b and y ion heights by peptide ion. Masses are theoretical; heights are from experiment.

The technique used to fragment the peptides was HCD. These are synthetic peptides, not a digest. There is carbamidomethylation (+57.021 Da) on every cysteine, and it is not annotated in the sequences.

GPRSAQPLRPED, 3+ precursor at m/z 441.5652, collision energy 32
134.045	5	y1
155.081	1	b2
235.130	7	b5(2+)
299.159	2	b6(2+)
311.183	4	b3
347.685	2	b7(2+)
360.140	8	y3
363.693	19	y6(2+)
398.215	4	b4
469.252	19	b5
516.241	16	y4
584.807	1	y10(2+)
595.325	2	b11(2+)
597.310	22	b6
629.325	26	y5
726.378	100	y6

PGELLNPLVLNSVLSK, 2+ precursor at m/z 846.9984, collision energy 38
147.113	14	y1
155.081	32	b2
234.145	21	y2
284.124	100	b3
347.229	14	y3
397.208	69	b4
446.297	5	y4
510.292	17	b5
533.329	10	y5
624.335	21	b6
647.372	14	y6
721.388	6	b7
760.456	16	y7
859.525	9	y8
933.540	6	b9
1069.662	37	y10
1183.704	14	y11

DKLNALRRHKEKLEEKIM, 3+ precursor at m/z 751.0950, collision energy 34
150.058	16	y1
244.129	6	b2
263.142	34	y2
357.213	4	b3
391.237	7	y3
484.293	8	b8(2+)
520.280	2	y4
552.823	2	b9(2+)
616.870	6	b10(2+)
681.392	16	b11(2+)
745.439	30	b12(2+)
801.981	9	b13(2+)
866.502	44	b14(2+)
931.024	93	b15(2+)
967.580	3	b8
995.071	100	b16(2+)